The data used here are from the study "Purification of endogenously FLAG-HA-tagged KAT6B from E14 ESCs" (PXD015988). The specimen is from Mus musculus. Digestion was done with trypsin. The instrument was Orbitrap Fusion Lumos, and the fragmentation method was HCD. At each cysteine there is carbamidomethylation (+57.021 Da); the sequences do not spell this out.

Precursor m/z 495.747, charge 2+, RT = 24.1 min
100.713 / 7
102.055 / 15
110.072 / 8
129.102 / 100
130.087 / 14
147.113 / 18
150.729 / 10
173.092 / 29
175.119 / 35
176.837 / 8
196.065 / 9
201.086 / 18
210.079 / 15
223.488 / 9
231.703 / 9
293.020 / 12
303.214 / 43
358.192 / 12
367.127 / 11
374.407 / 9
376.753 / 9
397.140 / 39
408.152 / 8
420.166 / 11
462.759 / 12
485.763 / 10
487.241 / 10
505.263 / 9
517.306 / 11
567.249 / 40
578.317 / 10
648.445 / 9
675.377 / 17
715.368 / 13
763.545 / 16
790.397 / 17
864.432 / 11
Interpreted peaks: 175.119 -> y(1), 303.214 -> y(2), 517.306 -> y(4), 675.377 -> y(6), 790.397 -> y(7), 201.086 -> b(2), 173.092 -> a(2), 487.241 -> p-17^2+, 102.055 -> imm. E
Top hit: AEDSAVDKR
Assignment confidence: 99%
Modified residues: none
Elemental formula: C39H67N13O17
Bond coverage: 5 of 8
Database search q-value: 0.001
Precursor neutral mass: 989.479 Da
Order not fixed by the main ion series: A1-E2, S4-A5, V6-D7